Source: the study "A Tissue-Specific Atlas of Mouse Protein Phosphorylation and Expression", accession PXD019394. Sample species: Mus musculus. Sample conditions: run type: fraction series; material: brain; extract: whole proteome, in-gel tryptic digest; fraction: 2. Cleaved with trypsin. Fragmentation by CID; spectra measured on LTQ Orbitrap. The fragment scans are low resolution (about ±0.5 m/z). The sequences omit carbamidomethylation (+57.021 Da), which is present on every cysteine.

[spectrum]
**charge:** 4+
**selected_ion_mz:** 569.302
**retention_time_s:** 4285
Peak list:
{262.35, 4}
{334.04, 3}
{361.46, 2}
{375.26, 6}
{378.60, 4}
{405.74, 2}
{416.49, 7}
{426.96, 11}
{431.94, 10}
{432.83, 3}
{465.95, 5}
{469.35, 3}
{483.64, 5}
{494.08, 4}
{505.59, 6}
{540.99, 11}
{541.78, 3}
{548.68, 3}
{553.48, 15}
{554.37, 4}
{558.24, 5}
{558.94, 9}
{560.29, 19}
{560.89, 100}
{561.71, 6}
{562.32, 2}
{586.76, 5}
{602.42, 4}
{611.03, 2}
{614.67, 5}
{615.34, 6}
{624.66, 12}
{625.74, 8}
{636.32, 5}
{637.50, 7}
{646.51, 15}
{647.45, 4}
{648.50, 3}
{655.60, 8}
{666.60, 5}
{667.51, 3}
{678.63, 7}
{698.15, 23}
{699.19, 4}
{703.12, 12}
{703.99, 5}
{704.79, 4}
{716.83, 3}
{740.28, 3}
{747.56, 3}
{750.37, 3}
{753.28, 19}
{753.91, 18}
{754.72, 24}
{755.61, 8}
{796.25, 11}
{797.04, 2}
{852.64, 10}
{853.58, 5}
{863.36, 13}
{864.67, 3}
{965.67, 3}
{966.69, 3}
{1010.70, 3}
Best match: QLCDHILFNPAIWIHTPAK (confident, 99%)
Formula: C106H160N28O26S; Matched intensity: 32%; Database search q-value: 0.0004; Protein's organism: Mus musculus; Observed mass: 2273.179 Da; Order taken from the database: Q1-I6, N9-A11, T16-K19
Annotation: 416.49 y4 | 426.96 y7++ | 553.48 y5 | 554.37 y5 isotope | 624.66 y11++ | 646.51 b11-H2O++ | 655.60 b11++ | 666.60 y6 | 667.51 y6 isotope | 698.15 y12++ | 703.12 b12-H2O++ | 754.72 y13++ | 796.25 b13-H2O++ | 852.64 y7 | 853.58 y7 isotope | 965.67 y8